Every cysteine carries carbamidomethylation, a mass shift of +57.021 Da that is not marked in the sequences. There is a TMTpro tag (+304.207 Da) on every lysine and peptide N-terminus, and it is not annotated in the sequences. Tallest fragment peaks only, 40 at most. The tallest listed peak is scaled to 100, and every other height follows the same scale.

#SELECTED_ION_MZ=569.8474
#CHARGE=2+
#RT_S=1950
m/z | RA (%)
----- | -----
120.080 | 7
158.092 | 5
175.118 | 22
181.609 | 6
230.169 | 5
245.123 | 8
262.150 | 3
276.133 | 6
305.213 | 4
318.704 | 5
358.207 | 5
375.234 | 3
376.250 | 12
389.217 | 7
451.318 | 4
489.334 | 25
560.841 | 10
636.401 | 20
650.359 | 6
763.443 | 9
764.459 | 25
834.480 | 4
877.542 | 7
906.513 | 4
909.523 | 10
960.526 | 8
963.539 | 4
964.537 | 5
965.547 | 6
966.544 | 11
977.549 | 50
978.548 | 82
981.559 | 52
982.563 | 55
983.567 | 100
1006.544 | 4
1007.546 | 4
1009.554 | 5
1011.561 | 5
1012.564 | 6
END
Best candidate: ALFQLSR
Estimated confidence: firm
Molecular formula: C46[13C]7H88N12[15N]2O13 | Theoretical neutral mass: 1137.6831 Da | Error: -2.5 ppm | Bonds covered: 6 of 6 | Protein: Protein unc-45 homolog A (UNC45A, Q9H3U1) | Residues: 573-579 | Organism: Homo sapiens | Measured neutral mass: 1137.680 Da | Order not shown by the fragments: none
Annotated peaks: immonium F (120.080), y(1)-NH3 (158.092), y(1) (175.118), y(2)-NH3 (245.123), y(2) (262.150), cleaved tag (305.213), y(3)-NH3 (358.207), y(3) (375.234), b(1) (376.250), internal LFQ (389.217), b(2) (489.334), precursor-H2O²⁺ (560.841), b(3) (636.401), y(5) (650.359), y(6) (763.443), b(4) (764.459), b(5) (877.542)

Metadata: Source organism: Homo sapiens. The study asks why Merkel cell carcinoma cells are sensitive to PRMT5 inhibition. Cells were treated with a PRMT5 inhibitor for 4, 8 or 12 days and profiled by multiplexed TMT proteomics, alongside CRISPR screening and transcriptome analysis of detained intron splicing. Sample conditions: material: Merkel cell carcinoma cells. enzyme=trypsin. Peptides were fragmented with HCD and the spectra were recorded on Orbitrap Eclipse.